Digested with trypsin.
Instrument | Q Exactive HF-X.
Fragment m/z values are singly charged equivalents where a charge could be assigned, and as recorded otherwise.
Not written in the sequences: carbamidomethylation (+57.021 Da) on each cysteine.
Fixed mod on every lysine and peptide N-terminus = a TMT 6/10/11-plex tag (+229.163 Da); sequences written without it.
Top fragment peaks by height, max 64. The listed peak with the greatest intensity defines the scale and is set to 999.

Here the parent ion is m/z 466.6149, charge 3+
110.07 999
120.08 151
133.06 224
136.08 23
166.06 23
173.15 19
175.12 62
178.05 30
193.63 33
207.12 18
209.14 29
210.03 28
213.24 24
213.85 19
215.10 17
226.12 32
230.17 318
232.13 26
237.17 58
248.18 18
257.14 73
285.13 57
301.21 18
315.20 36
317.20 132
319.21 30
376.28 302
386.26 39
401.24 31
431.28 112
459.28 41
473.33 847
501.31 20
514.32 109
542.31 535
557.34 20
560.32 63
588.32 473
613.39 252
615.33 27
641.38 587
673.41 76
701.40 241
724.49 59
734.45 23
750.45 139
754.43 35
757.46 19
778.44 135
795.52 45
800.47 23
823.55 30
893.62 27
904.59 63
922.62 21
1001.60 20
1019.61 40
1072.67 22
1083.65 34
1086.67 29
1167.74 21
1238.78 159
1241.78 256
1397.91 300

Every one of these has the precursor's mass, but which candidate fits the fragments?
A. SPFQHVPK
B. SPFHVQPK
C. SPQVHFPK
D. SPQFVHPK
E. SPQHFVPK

C = SPQVHFPK. The matched b and y ions number 4 for A, 4 for B, 8 for C, 5 for D and 5 for E.

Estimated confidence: 0.99
Marked peaks:
110.07,Imm-H
473.33,y2
641.38,b4
542.31,b3
230.17,cleaved tag
376.28,y1
613.39,a4
120.08,Imm-F
750.45,a5
778.44,b5
317.20,b1
514.32,a3
257.14,internal-HF-CO
237.17,y2++
285.13,internal-HF
386.26,a2
226.12,internal-PQ
757.46,y4